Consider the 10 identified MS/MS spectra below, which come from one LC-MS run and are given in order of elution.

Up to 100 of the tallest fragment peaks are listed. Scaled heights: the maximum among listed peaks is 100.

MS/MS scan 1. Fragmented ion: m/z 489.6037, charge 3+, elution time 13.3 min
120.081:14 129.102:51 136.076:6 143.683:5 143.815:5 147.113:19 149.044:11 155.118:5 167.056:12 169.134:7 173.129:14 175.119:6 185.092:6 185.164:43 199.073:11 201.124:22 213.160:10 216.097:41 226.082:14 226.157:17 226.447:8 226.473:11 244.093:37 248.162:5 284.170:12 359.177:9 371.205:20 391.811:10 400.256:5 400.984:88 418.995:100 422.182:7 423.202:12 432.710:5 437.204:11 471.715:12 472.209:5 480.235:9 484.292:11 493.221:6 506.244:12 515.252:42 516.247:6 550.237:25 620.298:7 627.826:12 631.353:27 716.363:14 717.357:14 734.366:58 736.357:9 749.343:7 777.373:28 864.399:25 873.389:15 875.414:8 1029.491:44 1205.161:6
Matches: {"VLPKPGTGPSEQTR": 0.90}
Modifications: none
Elemental formula: C63H107N19O21
Monoisotopic mass: 1465.7889 Da
Backbone bonds with an ion: 6 of 13
Ion assignments: y1 (175.119); y5 (620.298); y6 (717.357); y6^2+ (359.177); y8 (875.414); y10 (1029.491); y10^2+ (515.252); y12^2+ (627.826); b2 (213.160); y4-NH3 (516.247); y10-H2O^2+ (506.244); a2 (185.164)

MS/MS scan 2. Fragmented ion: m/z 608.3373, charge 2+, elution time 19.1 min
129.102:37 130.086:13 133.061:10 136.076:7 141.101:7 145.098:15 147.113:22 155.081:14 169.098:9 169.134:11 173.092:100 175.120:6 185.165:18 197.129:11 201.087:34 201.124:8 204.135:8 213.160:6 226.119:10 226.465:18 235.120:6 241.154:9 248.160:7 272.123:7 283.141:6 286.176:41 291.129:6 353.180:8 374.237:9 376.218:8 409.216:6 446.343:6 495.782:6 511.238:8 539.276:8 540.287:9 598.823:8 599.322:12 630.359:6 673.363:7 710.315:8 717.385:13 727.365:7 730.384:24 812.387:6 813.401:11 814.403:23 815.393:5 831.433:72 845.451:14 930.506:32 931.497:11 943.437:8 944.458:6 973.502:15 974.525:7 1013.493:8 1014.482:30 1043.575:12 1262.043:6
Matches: {"TALVTGGNQGLGK": 0.99}
Modifications: none
Elemental formula: C51H90N16O18
Monoisotopic mass: 1214.6619 Da
Backbone bonds with an ion: 8 of 12
Ion assignments: y1 (147.113); y2 (204.135); y4 (374.237); y7 (673.363); y8 (730.384); y9 (831.433); y10 (930.506); y11 (1043.575); b2 (173.092); b3 (286.176); y1-H2O (129.102); y1-NH3 (130.086); y9-NH3 (814.403); b2-H2O (155.081); a2 (145.098); internal LV-CO (185.165); internal VT (201.124); internal LV (213.160)

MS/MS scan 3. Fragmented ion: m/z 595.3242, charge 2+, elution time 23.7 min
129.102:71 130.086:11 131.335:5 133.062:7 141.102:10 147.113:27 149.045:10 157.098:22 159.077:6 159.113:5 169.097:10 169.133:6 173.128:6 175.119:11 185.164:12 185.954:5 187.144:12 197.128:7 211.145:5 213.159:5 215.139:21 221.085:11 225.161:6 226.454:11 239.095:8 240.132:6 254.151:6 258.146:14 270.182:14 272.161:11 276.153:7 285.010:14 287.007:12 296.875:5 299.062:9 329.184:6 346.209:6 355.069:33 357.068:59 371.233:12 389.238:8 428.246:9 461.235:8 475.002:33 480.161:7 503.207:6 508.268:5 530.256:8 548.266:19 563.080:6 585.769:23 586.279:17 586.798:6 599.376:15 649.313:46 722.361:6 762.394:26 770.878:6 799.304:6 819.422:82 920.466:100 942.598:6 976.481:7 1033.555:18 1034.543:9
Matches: {"GVITGLTSDQAK": 0.99}
Modifications: none
Elemental formula: C50H88N14O19
Monoisotopic mass: 1188.6350 Da
Backbone bonds with an ion: 9 of 11
Ion assignments: y1 (147.113); y3 (346.209); y4 (461.235); y5 (548.266); y6 (649.313); y7 (762.394); y8 (819.422); y9 (920.466); y10 (1033.555); b2 (157.098); b3 (270.182); b4 (371.233); b5 (428.246); y1-NH3 (130.086); y3-NH3 (329.184); y5-H2O (530.256); y10-H2O^2+ (508.268); a2 (129.102); internal TG (159.077); internal VI-CO (185.164); internal IT-CO (187.144); internal IT-H2O (197.128); internal VI (213.159); internal IT (215.139); internal ITG-H2O (254.151); internal ITG (272.161)

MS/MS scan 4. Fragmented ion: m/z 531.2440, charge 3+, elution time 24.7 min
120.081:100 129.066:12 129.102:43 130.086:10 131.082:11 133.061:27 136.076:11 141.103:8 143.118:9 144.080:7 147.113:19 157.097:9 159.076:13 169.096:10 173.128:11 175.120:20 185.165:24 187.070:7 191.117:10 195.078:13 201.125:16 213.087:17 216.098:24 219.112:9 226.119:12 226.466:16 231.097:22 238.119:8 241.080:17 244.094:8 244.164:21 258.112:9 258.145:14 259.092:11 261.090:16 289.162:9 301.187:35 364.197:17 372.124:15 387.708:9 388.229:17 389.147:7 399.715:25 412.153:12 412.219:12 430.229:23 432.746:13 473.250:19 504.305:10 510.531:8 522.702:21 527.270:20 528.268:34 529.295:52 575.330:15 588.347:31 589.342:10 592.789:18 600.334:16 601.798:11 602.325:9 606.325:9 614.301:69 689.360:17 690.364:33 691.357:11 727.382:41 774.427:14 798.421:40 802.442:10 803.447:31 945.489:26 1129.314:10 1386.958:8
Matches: {"EEMEQFALSSHQR": 0.99}
Modifications: none
Elemental formula: C66H102N20O24S
Monoisotopic mass: 1590.7097 Da
Backbone bonds with an ion: 8 of 12
Ion assignments: y1 (175.120); y4 (527.270); y5 (614.301); y6 (727.382); y6^2+ (364.197); y7 (798.421); y7^2+ (399.715); y8 (945.489); y8^2+ (473.250); y10^2+ (601.798); b2 (259.092); y9-H2O^2+ (528.268); y10-H2O^2+ (592.789); b2-H2O (241.080); b3-H2O (372.124); a2 (231.097); internal MEQ (389.147); imm. F (120.081)

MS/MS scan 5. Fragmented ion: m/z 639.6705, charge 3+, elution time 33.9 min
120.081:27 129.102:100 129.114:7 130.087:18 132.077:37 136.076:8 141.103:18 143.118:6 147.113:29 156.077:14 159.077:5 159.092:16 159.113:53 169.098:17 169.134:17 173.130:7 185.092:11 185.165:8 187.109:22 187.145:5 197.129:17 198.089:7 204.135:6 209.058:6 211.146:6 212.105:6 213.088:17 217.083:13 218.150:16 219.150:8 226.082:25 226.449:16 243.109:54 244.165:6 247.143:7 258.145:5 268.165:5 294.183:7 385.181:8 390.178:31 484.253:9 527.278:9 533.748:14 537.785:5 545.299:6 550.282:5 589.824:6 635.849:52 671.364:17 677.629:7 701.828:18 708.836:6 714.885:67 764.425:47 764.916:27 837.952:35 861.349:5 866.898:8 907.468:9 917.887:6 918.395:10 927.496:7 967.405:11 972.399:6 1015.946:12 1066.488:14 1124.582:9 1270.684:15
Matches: {"NQFVSAPVFGRPDAAAAAK": 0.99}
Modifications: none
Elemental formula: C86H133N25O25
Monoisotopic mass: 1915.9904 Da
Backbone bonds with an ion: 9 of 18
Ion assignments: y1 (147.113); y2 (218.150); y10 (927.496); y11^2+ (537.785); y13 (1270.684); y13^2+ (635.849); y14^2+ (671.364); y15^2+ (714.885); y16^2+ (764.425); y17^2+ (837.952); b2 (243.109); b3 (390.178); y1-H2O (129.102); y1-NH3 (130.087); b2-NH3 (226.082); internal VSA (258.145); internal APV (268.165); imm. F (120.081); imm. R (129.114)

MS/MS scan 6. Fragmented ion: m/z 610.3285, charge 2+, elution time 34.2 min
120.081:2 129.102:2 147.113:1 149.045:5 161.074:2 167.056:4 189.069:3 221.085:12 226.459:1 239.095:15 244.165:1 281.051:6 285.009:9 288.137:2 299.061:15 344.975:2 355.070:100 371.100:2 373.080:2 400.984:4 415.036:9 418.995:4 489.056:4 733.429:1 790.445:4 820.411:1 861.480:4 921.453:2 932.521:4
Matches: {"GMVAAGPVNYLK": 0.90}
Modifications: none
Elemental formula: C55H90N14O15S
Monoisotopic mass: 1218.6431 Da
Backbone bonds with an ion: 6 of 11
Ion assignments: y1 (147.113); y6 (733.429); y7 (790.445); y8 (861.480); y9 (932.521); b2 (189.069); b3 (288.137); y1-H2O (129.102); a2 (161.074)

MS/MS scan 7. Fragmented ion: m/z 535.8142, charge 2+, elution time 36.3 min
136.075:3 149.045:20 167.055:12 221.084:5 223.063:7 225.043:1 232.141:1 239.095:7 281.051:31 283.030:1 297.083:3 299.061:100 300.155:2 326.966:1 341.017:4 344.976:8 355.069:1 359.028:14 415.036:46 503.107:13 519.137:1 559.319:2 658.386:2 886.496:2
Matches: {"IADLVVIDGR": 0.90}
Modifications: none
Elemental formula: C47H83N13O15
Monoisotopic mass: 1069.6132 Da
Backbone bonds with an ion: 5 of 9
Ion assignments: y2 (232.141); y5 (559.319); y6 (658.386); y8 (886.496); b3 (300.155)

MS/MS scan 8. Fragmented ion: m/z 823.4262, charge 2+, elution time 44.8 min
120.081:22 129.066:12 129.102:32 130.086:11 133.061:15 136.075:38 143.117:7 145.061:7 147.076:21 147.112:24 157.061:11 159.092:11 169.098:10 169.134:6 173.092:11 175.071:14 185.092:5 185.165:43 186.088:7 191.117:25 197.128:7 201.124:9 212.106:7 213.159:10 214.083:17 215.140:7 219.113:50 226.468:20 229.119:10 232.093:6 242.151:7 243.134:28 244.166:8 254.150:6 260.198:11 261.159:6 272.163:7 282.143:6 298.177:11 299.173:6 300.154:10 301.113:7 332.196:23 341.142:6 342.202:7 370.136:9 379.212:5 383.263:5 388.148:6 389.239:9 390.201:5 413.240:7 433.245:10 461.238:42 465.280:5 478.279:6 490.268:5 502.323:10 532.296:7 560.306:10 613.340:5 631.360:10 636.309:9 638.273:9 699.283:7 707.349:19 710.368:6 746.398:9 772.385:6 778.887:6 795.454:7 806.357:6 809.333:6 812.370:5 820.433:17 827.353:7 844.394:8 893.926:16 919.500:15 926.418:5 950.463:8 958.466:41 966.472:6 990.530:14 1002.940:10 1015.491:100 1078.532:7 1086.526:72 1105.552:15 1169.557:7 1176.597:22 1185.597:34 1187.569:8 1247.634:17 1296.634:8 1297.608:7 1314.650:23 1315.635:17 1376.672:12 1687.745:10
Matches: {"AFIEVAGPDDELELK": 0.90}
Modifications: none
Elemental formula: C74H116N16O26
Monoisotopic mass: 1644.8247 Da
Backbone bonds with an ion: 11 of 14
Ion assignments: y1 (147.112); y2 (260.198); y3 (389.239); y4 (502.323); y5 (631.360); y6 (746.398); y8 (958.466); y10 (1086.526); y11 (1185.597); y12 (1314.650); b2 (219.113); b3 (332.196); b4 (461.238); b5 (560.306); y1-H2O (129.102); y1-NH3 (130.086); y7-NH3 (844.394); y12-H2O (1296.634); y12-NH3 (1297.608); y14-H2O^2+ (778.887); b6-H2O (613.340); a2 (191.117); a4 (433.245); internal AG (129.066); internal EV-CO (201.124); internal IE-CO (215.140); internal EV (229.119); internal IE (243.134); internal FI (261.159); internal EVA-H2O (282.143); internal EVA (300.154); internal AGPD (341.142); internal IEV (342.202); internal FIE (390.201); internal IEVA (413.240); internal PDDELE (699.283); imm. F (120.081)

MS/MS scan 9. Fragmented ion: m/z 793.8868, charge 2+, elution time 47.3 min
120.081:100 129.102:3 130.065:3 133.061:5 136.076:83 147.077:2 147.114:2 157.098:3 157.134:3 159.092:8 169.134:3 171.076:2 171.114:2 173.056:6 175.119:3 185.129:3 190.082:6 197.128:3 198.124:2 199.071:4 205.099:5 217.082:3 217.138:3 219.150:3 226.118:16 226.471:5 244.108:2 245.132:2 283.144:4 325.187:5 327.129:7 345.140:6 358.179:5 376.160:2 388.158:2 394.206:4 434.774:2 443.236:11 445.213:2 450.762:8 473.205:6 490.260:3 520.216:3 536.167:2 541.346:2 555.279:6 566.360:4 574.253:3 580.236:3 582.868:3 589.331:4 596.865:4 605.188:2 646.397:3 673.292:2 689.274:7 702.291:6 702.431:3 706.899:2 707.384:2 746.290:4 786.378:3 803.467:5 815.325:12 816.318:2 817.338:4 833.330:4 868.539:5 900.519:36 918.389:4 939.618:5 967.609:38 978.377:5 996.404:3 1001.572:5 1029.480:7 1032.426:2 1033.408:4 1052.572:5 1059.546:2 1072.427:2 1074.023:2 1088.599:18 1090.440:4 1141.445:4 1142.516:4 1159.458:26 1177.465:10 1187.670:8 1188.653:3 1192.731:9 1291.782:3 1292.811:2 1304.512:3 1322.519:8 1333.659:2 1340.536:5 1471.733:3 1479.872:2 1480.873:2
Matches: {"LMAELGWLDDPGNR": 0.90}
Modifications: none
Elemental formula: C69H107N19O22S
Monoisotopic mass: 1585.7559 Da
Backbone bonds with an ion: 7 of 13
Ion assignments: y1 (175.119); y4 (443.236); y6 (673.292); y7 (786.378); y9 (1029.480); b2 (245.132); b4 (445.213); a2 (217.138); imm. W (159.092)

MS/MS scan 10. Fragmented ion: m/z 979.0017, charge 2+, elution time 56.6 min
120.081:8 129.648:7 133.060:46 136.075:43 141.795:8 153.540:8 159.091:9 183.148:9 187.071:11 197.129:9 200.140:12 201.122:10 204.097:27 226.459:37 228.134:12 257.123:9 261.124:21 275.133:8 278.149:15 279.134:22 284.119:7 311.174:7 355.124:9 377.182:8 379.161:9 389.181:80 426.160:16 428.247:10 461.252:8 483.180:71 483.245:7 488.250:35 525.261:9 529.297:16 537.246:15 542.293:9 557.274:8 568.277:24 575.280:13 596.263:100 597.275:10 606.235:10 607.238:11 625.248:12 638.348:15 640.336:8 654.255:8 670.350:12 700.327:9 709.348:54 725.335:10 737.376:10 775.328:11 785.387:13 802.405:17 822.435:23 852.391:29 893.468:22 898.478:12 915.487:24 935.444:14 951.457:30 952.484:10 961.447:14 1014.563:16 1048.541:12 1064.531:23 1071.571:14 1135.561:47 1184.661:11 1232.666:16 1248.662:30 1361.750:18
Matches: {"(pyro)-QQDAGLLLALVDTVTM(ox)NR": 0.99}
Modifications: cyclisation to pyroglutamate on the N-terminus and oxidation on M16
Elemental formula: C83H141N23O29S
Monoisotopic mass: 1955.9986 Da
Backbone bonds with an ion: 11 of 17
Ion assignments: y4 (537.246); y6 (737.376); y7 (852.391); y8 (951.457); y9 (1064.531); y10 (1135.561); y11 (1248.662); y12 (1361.750); b3 (355.124); b4 (426.160); b5 (483.180); b6 (596.263); b7 (709.348); b8 (822.435); b9 (893.468); y10-CH4SO (1071.571); y11-CH4SO (1184.661)

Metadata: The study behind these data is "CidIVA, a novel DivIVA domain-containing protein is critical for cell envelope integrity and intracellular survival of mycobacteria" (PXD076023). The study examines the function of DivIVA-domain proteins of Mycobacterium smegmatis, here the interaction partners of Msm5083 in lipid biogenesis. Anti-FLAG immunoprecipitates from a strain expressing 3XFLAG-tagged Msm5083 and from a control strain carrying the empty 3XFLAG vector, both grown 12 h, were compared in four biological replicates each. The proteins underwent trypsin digestion. Run on orbitrap, fragmented with HCD.